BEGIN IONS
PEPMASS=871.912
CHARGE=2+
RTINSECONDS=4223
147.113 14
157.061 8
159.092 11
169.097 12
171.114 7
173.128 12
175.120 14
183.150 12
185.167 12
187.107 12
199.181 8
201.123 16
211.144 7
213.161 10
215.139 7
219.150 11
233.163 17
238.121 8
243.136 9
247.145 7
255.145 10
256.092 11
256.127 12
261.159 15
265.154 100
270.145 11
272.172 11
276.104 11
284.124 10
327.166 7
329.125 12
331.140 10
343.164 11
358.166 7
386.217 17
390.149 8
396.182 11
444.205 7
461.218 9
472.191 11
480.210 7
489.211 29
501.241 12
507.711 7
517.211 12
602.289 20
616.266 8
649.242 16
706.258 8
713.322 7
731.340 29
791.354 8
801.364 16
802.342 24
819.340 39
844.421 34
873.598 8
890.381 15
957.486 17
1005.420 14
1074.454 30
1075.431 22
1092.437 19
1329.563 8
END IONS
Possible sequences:
1. MGSNVC[Carbamidomethyl]GIADSVSSIFV, probability 99%
Modified residues: carbamidomethylation on C6 | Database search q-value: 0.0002 | Observed mass: 1741.809 Da | Residues whose order the peaks leave open: M1-S3, V12-I15, F16-V17
Identified fragments:
247.145  y2-18
265.154  y2
276.104  b3
331.140  int. C[Carbamidomethyl]GI
390.149  b4
461.218  a5
472.191  b5-17
489.211  b5
649.242  b6
706.258  b7
791.354  a8
819.340  b8
890.381  b9
1005.420  b10
1074.454  b11-18
1075.431  b11-17
1092.437  b11

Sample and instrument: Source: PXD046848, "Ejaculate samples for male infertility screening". organism=Homo sapiens. Sample conditions: material: seminal plasma; clinical group: healthy normozoospermic fertile. Enzyme: trypsin. Recorded on Q Exactive HF.